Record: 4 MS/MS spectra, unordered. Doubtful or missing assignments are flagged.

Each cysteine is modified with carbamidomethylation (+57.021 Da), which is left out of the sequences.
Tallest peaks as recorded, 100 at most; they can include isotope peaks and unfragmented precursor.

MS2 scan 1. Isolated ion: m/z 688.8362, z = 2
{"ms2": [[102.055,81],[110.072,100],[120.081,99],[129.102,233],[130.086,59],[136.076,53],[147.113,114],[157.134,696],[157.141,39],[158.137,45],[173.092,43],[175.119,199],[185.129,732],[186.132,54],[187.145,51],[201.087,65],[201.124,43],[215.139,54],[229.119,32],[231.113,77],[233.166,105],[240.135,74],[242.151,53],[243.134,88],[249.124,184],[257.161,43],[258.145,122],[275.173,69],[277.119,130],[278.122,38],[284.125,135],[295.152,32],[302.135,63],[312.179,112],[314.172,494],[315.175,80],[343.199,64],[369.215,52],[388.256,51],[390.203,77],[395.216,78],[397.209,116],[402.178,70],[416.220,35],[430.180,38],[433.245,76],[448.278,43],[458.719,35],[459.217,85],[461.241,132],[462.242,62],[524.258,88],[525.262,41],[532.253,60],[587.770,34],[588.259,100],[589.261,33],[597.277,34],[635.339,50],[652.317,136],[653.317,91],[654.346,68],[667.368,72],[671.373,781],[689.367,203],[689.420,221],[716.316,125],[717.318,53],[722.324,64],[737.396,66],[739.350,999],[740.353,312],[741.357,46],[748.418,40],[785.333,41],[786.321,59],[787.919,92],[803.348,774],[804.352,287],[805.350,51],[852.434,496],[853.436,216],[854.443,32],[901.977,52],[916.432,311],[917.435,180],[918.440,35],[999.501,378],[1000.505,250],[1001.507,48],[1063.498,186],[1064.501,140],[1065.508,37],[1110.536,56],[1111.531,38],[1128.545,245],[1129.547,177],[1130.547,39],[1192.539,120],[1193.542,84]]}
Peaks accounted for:
mz,ion
175.119,y_1+ +R
312.179,y_2+ +H
459.217,y_3+ +M[Oxidation]
588.259,y_4+ +E
716.316,y_5+ +Q
803.348,y_6+ +S
402.178,y_6++
916.432,y_7+ +I
458.719,y_7++
1063.498,y_8+ +F
532.253,y_8++
1192.539,y_9+ +E
185.129,b_2+ +AL
314.172,b_3+ +E
461.241,b_4+ +F
295.152,y_2-NH3+
395.216,y_3-CH4SO+
524.258,y_4-CH4SO+
652.317,y_5-CH4SO+
739.350,y_6-CH4SO+
785.333,y_6-H2O+
786.321,y_6-NH3+
852.434,y_7-CH4SO+
999.501,y_8-CH4SO+
1128.545,y_9-CH4SO+
587.770,y_9-H2O++
1001.507,b_9-CH4SO+
157.134,a_2+
433.245,a_4+
201.124,internal IS
215.139,internal LE-CO
243.134,internal LE
249.124,internal EF-CO
277.119,internal EF
390.203,internal LEF
102.055,E immonium
110.072,H immonium
120.081,F immonium
158.137,a_2+ M+1
186.132,b_2+ M+1
278.122,internal EF M+1
315.175,b_3+ M+1
462.242,b_4+ M+1
525.262,y_4-CH4SO+ M+1
589.261,y_4+ M+1
653.317,y_5-CH4SO+ M+1
717.318,y_5+ M+1
740.353,y_6-CH4SO+ M+1
741.357,y_6-CH4SO+ M+2
804.352,y_6+ M+1
805.350,y_6+ M+2
853.436,y_7-CH4SO+ M+1
854.443,y_7-CH4SO+ M+2
917.435,y_7+ M+1
918.440,y_7+ M+2
1000.505,y_8-CH4SO+ M+1
1064.501,y_8+ M+1
1065.508,y_8+ M+2
1129.547,y_9-CH4SO+ M+1
1130.547,y_9-CH4SO+ M+2
1193.542,y_9+ M+1
Proposed sequence: ALEFISQEM[Oxidation]HR [confident, 99%]

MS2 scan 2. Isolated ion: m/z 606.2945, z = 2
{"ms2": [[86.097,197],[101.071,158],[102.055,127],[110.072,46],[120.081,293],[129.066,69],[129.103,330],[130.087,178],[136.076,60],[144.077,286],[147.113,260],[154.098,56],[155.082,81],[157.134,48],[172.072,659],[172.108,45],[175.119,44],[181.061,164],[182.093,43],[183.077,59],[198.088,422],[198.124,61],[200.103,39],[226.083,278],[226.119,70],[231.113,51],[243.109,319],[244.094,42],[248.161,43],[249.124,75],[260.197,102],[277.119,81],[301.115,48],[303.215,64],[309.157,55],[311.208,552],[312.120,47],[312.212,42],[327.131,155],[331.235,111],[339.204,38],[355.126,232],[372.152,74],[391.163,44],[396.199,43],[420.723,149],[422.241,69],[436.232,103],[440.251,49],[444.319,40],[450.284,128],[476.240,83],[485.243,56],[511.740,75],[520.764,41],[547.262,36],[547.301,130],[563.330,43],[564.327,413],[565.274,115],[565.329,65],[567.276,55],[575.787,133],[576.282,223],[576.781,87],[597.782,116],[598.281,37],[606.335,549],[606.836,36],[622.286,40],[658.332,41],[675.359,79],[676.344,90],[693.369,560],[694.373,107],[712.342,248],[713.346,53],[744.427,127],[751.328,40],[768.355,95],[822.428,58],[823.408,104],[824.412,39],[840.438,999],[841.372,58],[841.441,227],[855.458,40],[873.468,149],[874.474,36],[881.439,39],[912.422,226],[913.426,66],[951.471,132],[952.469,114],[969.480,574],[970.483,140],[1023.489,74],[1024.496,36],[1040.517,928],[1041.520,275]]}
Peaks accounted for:
mz,ion
147.113,y_1+ +K
303.215,y_2+ +R
450.284,y_3+ +F
564.327,y_4+ +N
693.369,y_5+ +E
840.438,y_6+ +F
420.723,y_6++
969.480,y_7+ +E
485.243,y_7++
1040.517,y_8+ +A
520.764,y_8++
129.103,y_1-H2O+
130.087,y_1-NH3+
547.301,y_4-NH3+
675.359,y_5-H2O+
676.344,y_5-NH3+
822.428,y_6-H2O+
823.408,y_6-NH3+
951.471,y_7-H2O+
476.240,y_7-H2O++
1023.489,y_8-NH3+
597.782,precursor-NH3++
226.083,internal EN-H2O
244.094,internal EN
249.124,internal EF-CO
277.119,internal EF
391.163,internal FEN
547.262,internal ENFR
102.055,E immonium
120.081,F immonium
565.329,y_4+ M+1
598.281,precursor-NH3++ M+1
694.373,y_5+ M+1
824.412,y_6-NH3+ M+1
841.441,y_6+ M+1
952.469,y_7-H2O+ M+1
970.483,y_7+ M+1
1024.496,y_8-NH3+ M+1
1041.520,y_8+ M+1
Proposed sequence: [Acetyl]-Q[Deamidated]AEFENFRK [leaning, 70%]; alternatively [Acetyl]-QAEFENFRK with an M+1 precursor [doubtful, 20%]

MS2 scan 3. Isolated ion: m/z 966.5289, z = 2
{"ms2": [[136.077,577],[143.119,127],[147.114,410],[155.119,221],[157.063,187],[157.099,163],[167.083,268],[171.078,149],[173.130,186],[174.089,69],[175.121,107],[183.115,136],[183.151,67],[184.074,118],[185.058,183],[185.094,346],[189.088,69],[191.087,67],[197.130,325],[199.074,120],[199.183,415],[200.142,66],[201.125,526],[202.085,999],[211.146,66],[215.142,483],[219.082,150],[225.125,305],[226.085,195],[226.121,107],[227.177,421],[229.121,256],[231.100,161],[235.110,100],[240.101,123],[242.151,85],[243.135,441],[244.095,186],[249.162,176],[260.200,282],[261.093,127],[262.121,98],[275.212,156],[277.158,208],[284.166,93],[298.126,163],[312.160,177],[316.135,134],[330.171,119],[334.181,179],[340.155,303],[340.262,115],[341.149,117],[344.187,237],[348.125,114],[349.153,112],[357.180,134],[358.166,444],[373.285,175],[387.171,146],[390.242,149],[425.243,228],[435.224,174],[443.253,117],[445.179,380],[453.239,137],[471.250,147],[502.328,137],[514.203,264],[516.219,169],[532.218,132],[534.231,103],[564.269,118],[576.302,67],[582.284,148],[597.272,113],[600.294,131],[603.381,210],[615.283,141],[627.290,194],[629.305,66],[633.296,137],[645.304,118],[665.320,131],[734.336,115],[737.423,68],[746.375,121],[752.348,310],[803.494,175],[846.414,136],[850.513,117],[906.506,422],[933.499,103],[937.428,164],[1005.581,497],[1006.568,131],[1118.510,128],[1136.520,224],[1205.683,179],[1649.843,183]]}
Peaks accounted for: none
Proposed sequence: no confident match

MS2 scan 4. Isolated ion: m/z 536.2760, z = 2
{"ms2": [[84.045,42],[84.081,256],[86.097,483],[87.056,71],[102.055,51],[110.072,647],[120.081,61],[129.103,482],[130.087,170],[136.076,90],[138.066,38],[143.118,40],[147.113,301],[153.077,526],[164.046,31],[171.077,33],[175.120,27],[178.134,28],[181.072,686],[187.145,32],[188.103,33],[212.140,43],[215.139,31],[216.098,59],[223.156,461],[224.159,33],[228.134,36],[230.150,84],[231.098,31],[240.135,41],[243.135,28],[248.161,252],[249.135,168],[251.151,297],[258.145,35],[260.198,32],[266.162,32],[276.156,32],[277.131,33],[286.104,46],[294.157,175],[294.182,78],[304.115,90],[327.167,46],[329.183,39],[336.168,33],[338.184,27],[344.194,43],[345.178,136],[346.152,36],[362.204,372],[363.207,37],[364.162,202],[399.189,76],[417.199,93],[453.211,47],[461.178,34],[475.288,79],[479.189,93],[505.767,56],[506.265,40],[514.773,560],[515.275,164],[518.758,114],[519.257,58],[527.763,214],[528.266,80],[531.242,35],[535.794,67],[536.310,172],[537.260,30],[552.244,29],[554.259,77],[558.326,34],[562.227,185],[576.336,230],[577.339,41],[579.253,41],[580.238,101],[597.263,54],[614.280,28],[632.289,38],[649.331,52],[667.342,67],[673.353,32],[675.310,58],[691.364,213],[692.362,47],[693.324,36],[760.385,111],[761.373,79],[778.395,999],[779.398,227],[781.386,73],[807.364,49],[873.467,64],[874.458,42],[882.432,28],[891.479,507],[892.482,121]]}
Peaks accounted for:
mz,ion
147.113,y_1+ +K
248.161,y_2+ +T
362.204,y_3+ +N
475.288,y_4+ +I
576.336,y_5+ +T
691.364,y_6+ +D
778.395,y_7+ +S
891.479,y_8+ +I
129.103,y_1-H2O+
130.087,y_1-NH3+
230.150,y_2-H2O+
344.194,y_3-H2O+
345.178,y_3-NH3+
558.326,y_5-H2O+
673.353,y_6-H2O+
760.385,y_7-H2O+
761.373,y_7-NH3+
873.467,y_8-H2O+
874.458,y_8-NH3+
187.145,internal TI-CO
188.103,internal NT-CO
215.139,internal TI
216.098,internal NT
228.134,internal IN
286.104,internal SDT-H2O
304.115,internal SDT
329.183,internal TIN
417.199,internal ISDT
84.081,K-NH3 immonium
86.097,L/I immonium
87.056,N immonium
110.072,H immonium
363.207,y_3+ M+1
577.339,y_5+ M+1
692.362,y_6+ M+1
779.398,y_7+ M+1
892.482,y_8+ M+1
Proposed sequence: [Acetyl]-HISDTINTK with an M+1 precursor [fairly confident, 90%]

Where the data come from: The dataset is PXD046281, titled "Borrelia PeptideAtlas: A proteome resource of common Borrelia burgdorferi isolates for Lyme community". Sample source (organism): Borreliella burgdorferi.